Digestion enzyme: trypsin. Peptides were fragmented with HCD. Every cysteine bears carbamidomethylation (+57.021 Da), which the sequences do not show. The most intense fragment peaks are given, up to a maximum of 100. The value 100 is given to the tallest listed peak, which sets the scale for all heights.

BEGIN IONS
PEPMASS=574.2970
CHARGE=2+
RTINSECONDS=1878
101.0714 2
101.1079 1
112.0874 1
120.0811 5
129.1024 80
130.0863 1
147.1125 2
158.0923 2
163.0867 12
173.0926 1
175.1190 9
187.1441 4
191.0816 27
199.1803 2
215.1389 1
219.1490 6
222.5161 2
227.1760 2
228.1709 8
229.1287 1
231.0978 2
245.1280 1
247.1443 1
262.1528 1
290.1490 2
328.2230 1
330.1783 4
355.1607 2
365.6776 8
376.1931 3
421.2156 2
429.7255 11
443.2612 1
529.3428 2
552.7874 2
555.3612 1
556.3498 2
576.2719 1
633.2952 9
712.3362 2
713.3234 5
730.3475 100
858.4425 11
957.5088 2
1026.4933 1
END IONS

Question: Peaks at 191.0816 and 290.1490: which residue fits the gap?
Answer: The residue mass of valine (V) is 99.0684, which matches the gap of 99.0674.

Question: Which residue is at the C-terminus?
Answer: R, that is, arginine.

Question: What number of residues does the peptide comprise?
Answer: The peptide has 10 residues.

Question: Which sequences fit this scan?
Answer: [Carbamyl]-FVKPGAENSR
Match confidence: 99%

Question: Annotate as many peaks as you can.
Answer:
730.3475	y7+
191.0816	b1+
163.0867	a1+
429.7255	y8++
858.4425	y8+
175.1190	y1+
633.2952	y6+
228.1709	int. VK
365.6776	y7++
120.0811	imm F
713.3234	y7-NH3+
376.1931	y3+
290.1490	b2+
158.0923	y1-NH3+
355.1607	int. PGAE
712.3362	y7-H2O+
957.5088	y9+
421.2156	y8-NH3++
101.1079	imm K
112.0874	imm R-NH3
262.1528	y2+
576.2719	y5+

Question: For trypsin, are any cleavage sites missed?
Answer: No.

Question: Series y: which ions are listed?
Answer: y1, y2, y3, y5, y6, y7, y8 and y9.